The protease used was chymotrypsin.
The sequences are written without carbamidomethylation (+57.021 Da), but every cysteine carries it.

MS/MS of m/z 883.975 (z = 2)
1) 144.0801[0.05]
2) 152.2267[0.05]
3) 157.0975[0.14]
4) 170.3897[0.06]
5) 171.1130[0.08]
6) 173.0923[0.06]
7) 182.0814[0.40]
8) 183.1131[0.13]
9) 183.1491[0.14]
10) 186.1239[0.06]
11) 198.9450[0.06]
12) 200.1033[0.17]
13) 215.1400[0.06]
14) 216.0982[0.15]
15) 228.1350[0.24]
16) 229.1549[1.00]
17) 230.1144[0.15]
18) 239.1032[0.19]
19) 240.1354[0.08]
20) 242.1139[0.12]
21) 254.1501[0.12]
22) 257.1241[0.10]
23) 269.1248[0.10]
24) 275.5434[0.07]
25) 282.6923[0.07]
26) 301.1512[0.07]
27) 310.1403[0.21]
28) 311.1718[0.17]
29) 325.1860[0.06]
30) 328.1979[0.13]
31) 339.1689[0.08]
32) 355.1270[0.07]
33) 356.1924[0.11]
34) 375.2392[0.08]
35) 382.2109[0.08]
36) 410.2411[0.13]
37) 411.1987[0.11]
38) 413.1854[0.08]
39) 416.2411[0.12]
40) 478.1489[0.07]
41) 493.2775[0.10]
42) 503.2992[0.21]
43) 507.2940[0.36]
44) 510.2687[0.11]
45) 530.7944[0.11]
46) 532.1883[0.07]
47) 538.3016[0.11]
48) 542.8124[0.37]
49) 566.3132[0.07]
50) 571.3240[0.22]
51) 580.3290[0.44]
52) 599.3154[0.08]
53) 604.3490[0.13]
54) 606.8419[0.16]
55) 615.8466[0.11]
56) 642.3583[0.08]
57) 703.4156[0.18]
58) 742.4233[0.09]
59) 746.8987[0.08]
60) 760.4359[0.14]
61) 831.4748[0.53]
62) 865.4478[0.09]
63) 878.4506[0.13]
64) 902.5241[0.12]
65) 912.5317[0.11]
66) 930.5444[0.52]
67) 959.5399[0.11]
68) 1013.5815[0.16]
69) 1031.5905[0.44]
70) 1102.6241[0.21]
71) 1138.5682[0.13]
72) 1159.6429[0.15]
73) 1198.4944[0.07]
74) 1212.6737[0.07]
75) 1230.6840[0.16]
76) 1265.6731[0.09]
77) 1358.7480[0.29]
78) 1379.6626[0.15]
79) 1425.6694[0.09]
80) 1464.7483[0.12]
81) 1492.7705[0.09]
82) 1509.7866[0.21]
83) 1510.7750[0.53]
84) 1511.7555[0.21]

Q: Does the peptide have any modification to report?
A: The answer is no.

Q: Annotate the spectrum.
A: 182.08 y1 +Y, 239.10 y2 +G, 310.14 y3 +A, 375.24 b3 +KFV, 503.30 b5 +GA, 604.35 b6 +T, 703.42 b7 +V, 760.44 b8 +G, 831.47 b9 +A, 930.54 b10 +V, 1031.59 b11 +T, 1102.62 b12 +A, 1159.64 b13 +G, 580.33 b13^2+, 1230.68 b14 +A, 615.85 b14^2+, 1358.75 b16 +AG, 742.42 b8-H2O, 912.53 b10-H2O, 1013.58 b11-H2O, 507.29 b11-H2O^2+, 542.81 b12-H2O^2+, 571.32 b13-H2O^2+, 1212.67 b14-H2O, 606.84 b14-H2O^2+, 642.36 b15-H2O^2+, 157.10 int(VG), 171.11 int(AV), 173.09 int(AT), 200.10 int(AGA), 228.14 int(VGA), 230.11 int(GAT), 257.12 int(GAAG), 301.15 int(TAGA)

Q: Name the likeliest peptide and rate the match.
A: KFVGATVGAVTAGAAGVAGY
Chance of being right: 0.99

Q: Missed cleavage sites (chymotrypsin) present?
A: Number missed: 1, directly after F2.